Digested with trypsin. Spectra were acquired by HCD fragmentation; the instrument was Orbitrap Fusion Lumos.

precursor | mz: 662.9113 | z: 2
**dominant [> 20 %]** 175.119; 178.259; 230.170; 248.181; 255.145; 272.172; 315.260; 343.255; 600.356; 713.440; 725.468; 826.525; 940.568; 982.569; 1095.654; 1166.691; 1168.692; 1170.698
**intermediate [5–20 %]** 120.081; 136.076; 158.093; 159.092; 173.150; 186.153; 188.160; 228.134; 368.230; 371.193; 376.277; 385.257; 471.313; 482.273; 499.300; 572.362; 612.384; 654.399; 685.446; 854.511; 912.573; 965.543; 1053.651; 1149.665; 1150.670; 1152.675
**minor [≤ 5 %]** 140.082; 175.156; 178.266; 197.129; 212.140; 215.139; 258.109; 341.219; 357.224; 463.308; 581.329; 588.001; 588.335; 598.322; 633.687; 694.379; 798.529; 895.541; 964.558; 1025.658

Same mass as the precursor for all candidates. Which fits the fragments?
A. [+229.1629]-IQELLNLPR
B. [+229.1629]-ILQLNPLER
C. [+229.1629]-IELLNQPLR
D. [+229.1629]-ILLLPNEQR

A, which is [+229.1629]-IQELLNLPR.

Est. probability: 0.99
Peak labels: {"175.119": "y1 +R", "272.172": "y2 +P", "385.257": "y3 +L", "499.300": "y4 +N", "612.384": "y5 +L", "725.468": "y6 +L", "854.511": "y7 +E", "982.569": "y8 +Q", "343.255": "b1 +[+229.1629]-I", "471.313": "b2 +Q", "600.356": "b3 +E", "713.440": "b4 +L", "826.525": "b5 +L", "940.568": "b6 +N", "1053.651": "b7 +L", "158.093": "y1-NH3", "255.145": "y2-NH3", "368.230": "y3-NH3", "482.273": "y4-NH3", "964.558": "y8-H2O", "965.543": "y8-NH3", "315.260": "a1", "572.362": "a3", "685.446": "a4", "798.529": "a5", "912.573": "a6", "1025.658": "a7", "654.399": "p-NH3^2", "228.134": "internal-LN", "258.109": "internal-QE", "341.219": "internal-LLN", "371.193": "internal-QEL", "230.170": "intact tag"}